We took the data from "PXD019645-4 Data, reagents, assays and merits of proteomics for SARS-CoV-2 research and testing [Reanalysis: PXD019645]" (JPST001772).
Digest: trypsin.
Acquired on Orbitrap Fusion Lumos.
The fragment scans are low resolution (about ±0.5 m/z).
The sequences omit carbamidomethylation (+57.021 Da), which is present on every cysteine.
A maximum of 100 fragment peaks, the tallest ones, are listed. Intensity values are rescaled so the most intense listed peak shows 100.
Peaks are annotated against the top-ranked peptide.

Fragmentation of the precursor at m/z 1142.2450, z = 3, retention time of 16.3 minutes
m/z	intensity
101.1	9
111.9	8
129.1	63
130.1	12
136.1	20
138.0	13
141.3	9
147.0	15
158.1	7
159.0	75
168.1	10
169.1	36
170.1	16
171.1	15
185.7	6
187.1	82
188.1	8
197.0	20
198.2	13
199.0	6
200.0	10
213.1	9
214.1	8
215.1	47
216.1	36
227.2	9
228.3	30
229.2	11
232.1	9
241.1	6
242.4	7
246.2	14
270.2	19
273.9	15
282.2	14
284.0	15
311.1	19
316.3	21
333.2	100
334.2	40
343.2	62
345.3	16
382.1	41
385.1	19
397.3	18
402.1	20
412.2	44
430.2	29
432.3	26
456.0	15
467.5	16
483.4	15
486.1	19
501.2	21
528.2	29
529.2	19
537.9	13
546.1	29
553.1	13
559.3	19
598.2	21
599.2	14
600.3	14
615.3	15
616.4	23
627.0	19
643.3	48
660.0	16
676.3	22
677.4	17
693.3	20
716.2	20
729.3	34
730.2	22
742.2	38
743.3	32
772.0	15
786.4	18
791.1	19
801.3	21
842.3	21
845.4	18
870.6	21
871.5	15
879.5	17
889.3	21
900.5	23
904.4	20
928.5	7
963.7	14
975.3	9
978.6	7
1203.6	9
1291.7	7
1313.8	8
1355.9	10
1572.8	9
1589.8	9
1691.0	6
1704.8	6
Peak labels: 129.1 [y(1)-H2O]; 136.1 [imm Y]; 147.0 [y(1)]; 158.1 [y(2)-H2O++]; 159.0 [imm W]; 187.1 [a(2)]; 197.0 [b(2)-H2O]; 215.1 [b(2)]; 333.2 [y(2)]; 343.2 [b(3)]; 412.2 [b(4)-H2O]; 430.2 [b(4)]; 432.3 [y(3)]; 501.2 [b(5)]; 537.9 [y(9)++]; 598.2 [b(6)-H2O]; 616.4 [b(6)]; 693.3 [y(5)]; 842.3 [y(21)+++]; 904.4 [y(23)+++]; 1355.9 [y(23)++]; 1572.8 [b(15)]
Suggested sequence: DVQSADVEGFKDPALYTSWLKPVNAFNVWK (confidence 0.99)
Modifications: none
Molecular formula: C160H234N38O46
Precursor error: -0.2 ppm
Stretches of unproven order: D1-V2, E8-G9, F10-L15, Y16-K21, P22-A25, F26-N27